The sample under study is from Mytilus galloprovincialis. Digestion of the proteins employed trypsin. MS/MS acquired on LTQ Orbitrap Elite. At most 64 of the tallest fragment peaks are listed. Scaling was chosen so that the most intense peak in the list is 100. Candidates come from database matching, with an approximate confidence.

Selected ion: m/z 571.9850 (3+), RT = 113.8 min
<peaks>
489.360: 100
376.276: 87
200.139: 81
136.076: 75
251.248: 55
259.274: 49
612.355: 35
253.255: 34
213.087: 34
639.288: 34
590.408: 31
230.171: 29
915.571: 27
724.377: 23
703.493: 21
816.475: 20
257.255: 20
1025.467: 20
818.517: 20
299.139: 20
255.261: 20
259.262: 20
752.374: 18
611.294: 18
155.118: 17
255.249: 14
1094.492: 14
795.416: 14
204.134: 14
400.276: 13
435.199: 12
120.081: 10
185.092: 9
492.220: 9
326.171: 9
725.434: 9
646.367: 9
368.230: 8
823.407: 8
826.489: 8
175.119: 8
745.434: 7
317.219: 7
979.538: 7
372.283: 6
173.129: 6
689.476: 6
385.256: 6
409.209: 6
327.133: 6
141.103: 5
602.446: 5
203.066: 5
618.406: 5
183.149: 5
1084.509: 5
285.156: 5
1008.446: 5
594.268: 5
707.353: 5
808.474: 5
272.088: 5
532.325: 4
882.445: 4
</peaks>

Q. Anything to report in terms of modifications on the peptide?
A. Yes, a TMT 6/10/11-plex tag on K13.

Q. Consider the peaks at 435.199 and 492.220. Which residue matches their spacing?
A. The gap equals 57.021 and corresponds to glycine (G), which has a residue mass of 57.021.

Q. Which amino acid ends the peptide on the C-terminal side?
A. Lysine, i.e. K.

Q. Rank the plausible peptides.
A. RYDGFLASDSIIK[+229.1629] [99%]

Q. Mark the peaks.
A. 489.360 [y2], 376.276 [y1], 136.076 [Imm-Y], 639.288 [b5], 230.171 [whole tag], 724.377 [a6], 1025.467 [b9], 752.374 [b6], 611.294 [a5], 1094.492 [b10-18], 795.416 [a7], 435.199 [b3], 120.081 [Imm-F], 492.220 [b4], 823.407 [b7], 689.476 [y4], 602.446 [y3], 1008.446 [b9-17]

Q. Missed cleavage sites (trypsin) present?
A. 1; cleavage was missed after R1.

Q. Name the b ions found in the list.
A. b3, b4, b5, b6, b7 and b9.

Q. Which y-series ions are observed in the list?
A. y1, y2, y3 and y4.

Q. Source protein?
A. Large ribosomal subunit protein uL1 (MGAL_10B054213, A0A8B6CGB4), residues 276 to 288.